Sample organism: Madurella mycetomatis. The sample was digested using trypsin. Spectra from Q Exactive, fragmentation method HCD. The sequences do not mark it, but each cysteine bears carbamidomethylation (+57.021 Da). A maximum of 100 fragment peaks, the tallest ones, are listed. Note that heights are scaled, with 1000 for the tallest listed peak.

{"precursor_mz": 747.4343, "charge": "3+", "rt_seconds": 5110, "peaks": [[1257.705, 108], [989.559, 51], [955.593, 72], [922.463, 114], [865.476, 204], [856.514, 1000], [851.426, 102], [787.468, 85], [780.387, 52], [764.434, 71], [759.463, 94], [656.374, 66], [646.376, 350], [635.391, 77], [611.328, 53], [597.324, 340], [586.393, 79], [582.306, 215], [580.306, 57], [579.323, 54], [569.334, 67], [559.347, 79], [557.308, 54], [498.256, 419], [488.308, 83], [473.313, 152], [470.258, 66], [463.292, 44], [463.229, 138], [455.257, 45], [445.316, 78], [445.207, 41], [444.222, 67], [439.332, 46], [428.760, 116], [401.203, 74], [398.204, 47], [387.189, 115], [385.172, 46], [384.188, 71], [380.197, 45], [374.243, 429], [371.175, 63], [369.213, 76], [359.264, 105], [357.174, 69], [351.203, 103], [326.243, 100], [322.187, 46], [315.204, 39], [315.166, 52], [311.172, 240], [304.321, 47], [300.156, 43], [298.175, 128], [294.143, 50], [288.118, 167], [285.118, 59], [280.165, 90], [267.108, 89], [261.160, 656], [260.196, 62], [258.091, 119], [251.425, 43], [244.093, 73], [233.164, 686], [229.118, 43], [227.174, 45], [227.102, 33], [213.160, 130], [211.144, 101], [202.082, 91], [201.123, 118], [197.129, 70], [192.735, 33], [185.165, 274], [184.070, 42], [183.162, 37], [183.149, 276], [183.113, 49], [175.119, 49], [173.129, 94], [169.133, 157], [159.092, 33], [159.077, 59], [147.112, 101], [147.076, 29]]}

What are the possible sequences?
FILVISNPVNSTVPISAEVLK
Confidence: 99%

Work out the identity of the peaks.
- 147.112: y1
- 159.077: int. SA
- 169.133: int. PV-CO
- 173.129: int. IS-CO
- 183.113: int. IS-H2O
- 183.149: int. PI-CO
- 184.070: int. SN-H2O
- 185.165: int. LV-CO
- 197.129: int. PV
- 201.123: int. IS
- 202.082: int. SN
- 211.144: int. PI
- 213.160: int. LV
- 227.174: int. IL
- 229.118: int. EV
- 233.164: a2
- 260.196: y2
- 261.160: b2
- 280.165: int. TVP-H2O
- 288.118: int. SAE
- 298.175: int. TVP
- 300.156: int. AEV
- 311.172: int. NPV
- 315.166: int. ISN
- 326.243: int. ILV
- 359.264: y3
- 369.213: int. PISA
- 374.243: b3
- 387.189: int. SAEV
- 398.204: int. SNPV
- 401.203: int. ISAE
- 428.760: y8++
- 445.316: a4
- 473.313: b4
- 488.308: y4
- 498.256: int. PISAE
- 559.347: y5
- 586.393: b5
- 597.324: int. PISAEV
- 646.376: y6
- 759.463: y7
- 787.468: b7
- 856.514: y8
- 955.593: y9
- 1257.705: y12

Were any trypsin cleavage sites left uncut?
There are none.

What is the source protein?
Malate dehydrogenase (MMYC01_208762, A0A175VPT8), residues 114 to 134.